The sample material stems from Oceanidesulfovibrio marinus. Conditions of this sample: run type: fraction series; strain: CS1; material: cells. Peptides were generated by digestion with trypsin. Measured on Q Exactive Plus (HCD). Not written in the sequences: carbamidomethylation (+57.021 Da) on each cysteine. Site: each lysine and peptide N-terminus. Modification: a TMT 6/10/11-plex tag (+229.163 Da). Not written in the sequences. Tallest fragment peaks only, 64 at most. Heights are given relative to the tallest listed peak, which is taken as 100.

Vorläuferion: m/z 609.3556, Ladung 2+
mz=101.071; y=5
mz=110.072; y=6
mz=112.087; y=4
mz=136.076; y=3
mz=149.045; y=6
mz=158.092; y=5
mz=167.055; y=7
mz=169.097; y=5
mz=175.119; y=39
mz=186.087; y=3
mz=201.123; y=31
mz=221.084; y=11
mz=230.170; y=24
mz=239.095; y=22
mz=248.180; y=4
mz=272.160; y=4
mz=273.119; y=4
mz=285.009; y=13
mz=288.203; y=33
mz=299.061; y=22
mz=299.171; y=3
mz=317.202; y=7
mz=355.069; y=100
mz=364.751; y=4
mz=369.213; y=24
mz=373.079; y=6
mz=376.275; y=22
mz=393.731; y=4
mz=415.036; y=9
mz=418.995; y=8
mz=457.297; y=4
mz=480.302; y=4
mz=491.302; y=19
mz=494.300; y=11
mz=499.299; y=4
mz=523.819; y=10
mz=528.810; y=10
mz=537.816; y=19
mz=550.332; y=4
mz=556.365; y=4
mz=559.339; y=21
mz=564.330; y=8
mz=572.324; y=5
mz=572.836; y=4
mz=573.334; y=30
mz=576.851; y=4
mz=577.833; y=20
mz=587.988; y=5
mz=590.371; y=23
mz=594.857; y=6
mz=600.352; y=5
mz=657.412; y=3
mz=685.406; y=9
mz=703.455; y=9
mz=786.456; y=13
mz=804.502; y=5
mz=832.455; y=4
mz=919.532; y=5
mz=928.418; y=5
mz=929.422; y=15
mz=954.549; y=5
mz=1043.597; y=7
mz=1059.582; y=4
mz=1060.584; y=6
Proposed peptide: GVAVTASIDR (confidence 0.90)
Mods: only the fixed ones
Precursor mass error: -1.0 ppm
Matched intensity: 14%
Bonds covered: 5 of 9
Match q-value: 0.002
Order not fixed by the main ion series: G1-V2, A6-D9
Peak identities: 175.119 y1; 230.170 whole tag; 1043.597 b9; 158.092 y1-NH3; 600.352 prec-H2O(2+); 556.365 b4; 273.119 y2-NH3; 832.455 y8; 112.087 imm(R-NH3); 457.297 b3; 657.412 b5